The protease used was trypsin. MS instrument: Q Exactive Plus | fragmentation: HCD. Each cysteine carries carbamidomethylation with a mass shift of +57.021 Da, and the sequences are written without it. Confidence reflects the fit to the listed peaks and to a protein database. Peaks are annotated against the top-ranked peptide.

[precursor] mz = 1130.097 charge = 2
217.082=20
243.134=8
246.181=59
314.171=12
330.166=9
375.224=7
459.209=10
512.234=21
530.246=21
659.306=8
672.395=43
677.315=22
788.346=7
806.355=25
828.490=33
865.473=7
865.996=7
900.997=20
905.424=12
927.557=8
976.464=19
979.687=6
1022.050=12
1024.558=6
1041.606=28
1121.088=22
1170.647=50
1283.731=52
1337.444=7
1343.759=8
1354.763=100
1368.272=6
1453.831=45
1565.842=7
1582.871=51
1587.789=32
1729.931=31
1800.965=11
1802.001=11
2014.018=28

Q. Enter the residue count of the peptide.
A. It contains 20 residues.

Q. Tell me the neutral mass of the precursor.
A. Evaluating 2 × (m/z − 1.00728) gives 2258.179 Da.

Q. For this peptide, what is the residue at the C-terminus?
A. Lysine (K)

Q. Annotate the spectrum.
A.
| m/z | ion |
|---|---|
| 1354.763 | y12 |
| 246.181 | y2 |
| 1283.731 | y11 |
| 1582.871 | y14 |
| 1170.647 | y10 |
| 1453.831 | y13 |
| 672.395 | y6 |
| 828.490 | y7 |
| 1587.789 | b14 |
| 1729.931 | y15 |
| 2014.018 | b18 |
| 1041.606 | y9 |
| 806.355 | b7 |
| 677.315 | b6 |
| 1121.088 | prec-H2O++ |
| 530.246 | b5 |
| 512.234 | b5-H2O |
| 217.082 | b2 |
| 900.997 | y16++ |
| 976.464 | b9 |
| 905.424 | b8 |
| 314.171 | int(LEA) |
| 1022.050 | y18++ |
| 1800.965 | y16 |
| 459.209 | b4 |
| 330.166 | b3 |
| 243.134 | int(EL) |
| 659.306 | b6-H2O |
| 927.557 | y8 |
| 375.224 | y3 |
| 865.473 | y15++ |
| 1565.842 | y14-NH3 |
| 788.346 | b7-H2O |

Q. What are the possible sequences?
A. SELEAFEVALENVRPTVEVK
Certainty: 0.99
Other contenders: -

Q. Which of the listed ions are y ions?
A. y2, y3, y6, y7, y8, y9, y10, y11, y12, y13, y14, y15, y16 and y18.